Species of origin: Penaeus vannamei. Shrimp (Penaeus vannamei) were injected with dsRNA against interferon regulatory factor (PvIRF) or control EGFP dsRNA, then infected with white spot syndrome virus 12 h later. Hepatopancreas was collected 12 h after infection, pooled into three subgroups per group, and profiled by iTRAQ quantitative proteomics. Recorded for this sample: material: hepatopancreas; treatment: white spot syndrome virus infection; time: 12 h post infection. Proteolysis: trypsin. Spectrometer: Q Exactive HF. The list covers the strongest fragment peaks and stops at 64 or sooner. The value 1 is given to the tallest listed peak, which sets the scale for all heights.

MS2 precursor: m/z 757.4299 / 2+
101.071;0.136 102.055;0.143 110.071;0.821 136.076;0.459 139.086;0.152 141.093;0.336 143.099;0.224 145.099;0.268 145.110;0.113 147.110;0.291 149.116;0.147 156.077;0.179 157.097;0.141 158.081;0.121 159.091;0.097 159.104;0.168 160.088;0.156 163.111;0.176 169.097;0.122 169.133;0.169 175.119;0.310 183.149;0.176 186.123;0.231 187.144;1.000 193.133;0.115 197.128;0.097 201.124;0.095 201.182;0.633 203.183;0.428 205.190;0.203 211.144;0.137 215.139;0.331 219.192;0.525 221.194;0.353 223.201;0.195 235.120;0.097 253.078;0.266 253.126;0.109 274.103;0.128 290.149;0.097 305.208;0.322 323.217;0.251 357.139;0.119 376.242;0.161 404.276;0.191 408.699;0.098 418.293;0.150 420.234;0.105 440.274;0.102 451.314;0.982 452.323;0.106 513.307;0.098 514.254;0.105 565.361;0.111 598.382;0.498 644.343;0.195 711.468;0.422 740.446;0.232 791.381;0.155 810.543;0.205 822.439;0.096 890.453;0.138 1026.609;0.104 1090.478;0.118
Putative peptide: TISDASEVLFK(+304.21), high, 99%
PTMs: an iTRAQ 8-plex tag on K11
Calculated mass: 1512.8342 Da
Precursor error: +7.3 ppm
Share of listed intensity explained: 26%
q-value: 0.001
Protein's organism: Penaeus vannamei
Precursor neutral mass: 1512.845 Da
Peak annotations: Imm-E (102.055), a2 (187.144), b2-18 (197.128), b2 (215.139), int(SDA) (274.103), y1 (451.314), y2 (598.382), y3 (711.468), y4 (810.543), y6 (1026.609)